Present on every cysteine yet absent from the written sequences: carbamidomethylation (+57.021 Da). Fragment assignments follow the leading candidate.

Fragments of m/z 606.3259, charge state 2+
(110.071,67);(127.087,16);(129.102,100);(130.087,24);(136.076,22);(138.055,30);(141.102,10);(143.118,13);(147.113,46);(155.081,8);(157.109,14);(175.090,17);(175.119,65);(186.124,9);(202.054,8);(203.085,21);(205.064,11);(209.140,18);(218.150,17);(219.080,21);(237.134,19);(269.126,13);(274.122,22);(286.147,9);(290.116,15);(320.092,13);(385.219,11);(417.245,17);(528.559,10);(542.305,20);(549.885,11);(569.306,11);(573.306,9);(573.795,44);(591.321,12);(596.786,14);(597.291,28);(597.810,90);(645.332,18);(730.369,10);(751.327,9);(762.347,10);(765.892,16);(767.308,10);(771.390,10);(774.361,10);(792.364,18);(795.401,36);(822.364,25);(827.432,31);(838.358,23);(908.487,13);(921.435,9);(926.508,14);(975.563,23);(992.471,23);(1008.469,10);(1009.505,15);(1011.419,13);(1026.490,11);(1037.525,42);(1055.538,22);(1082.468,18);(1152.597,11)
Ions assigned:
- precursor-NH3^2, 597.810
- y1, 175.119
- b9, 1037.525
- b7, 795.401
- y7, 827.432
- y9, 1055.538
- y3, 417.245
- y8, 926.508
- y1-H2O, 157.109
- b8, 908.487
- b2-NH3, 269.126
- b3, 385.219
- b5, 569.306
- y6, 730.369
- b2, 286.147
Proposed peptide: REVPSPELER (90%)
Formula: C51H86N16O18
Monoisotopic mass: 1210.6306 Da
Mass error: +5.5 ppm
Order not shown by the fragments: P6-E7

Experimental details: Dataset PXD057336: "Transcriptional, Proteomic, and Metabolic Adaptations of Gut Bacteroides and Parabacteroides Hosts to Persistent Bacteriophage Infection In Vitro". enzyme=trypsin. How were the spectra acquired? On Orbitrap Exploris 480, using HCD.